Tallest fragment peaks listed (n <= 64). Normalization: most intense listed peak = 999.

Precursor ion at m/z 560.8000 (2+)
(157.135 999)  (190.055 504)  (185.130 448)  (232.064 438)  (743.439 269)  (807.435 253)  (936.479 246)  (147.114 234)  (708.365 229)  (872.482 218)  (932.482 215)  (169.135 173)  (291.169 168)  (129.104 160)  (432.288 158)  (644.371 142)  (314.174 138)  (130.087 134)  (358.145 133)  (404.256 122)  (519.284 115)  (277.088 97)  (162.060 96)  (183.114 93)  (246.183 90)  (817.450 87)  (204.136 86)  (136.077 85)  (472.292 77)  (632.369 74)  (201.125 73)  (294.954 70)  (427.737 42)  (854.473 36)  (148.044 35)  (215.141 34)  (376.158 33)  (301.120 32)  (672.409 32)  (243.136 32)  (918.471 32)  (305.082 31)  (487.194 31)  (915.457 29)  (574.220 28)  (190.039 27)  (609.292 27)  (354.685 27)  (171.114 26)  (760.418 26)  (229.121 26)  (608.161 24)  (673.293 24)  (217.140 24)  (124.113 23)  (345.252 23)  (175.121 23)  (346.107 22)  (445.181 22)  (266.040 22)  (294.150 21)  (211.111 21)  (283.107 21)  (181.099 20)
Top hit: ALEVM[Oxidation]ESVVK (prob. 90%)
Mods: oxidation on M5; Calculated monoisotopic mass: 1119.5846 Da; Error: +0.8 ppm; Bond coverage: 7 of 9; From protein: Hepatocyte growth factor-regulated tyrosine kinase substrate (HGS, O14964); Protein positions: 64-73; Taxon: Homo sapiens
Marked peaks:
- y(1), 147.114
- y(2), 246.183
- y(3), 345.252
- y(4), 432.288
- y(6), 708.365
- y(6)^2, 354.685
- y(7), 807.435
- y(8), 936.479
- b(2), 185.130
- b(3), 314.174
- y(1)-H2O, 129.104
- y(1)-NH3, 130.087
- y(6)-CH4SO, 644.371
- y(7)-CH4SO, 743.439
- y(8)-CH4SO, 872.482
- y(8)-H2O, 918.471
- a(2), 157.135
- internal-EV-CO, 201.125
- internal-EV-H2O, 211.111
- internal-LE-CO, 215.141
- internal-EV, 229.121
- internal-LE, 243.136
- internal-M[Oxidation]E, 277.088
- internal-EVM[Oxidation]-H2O, 358.145
- internal-EVM[Oxidation], 376.158

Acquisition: The sample originates from Homo sapiens. How were the ions fragmented? By HCD.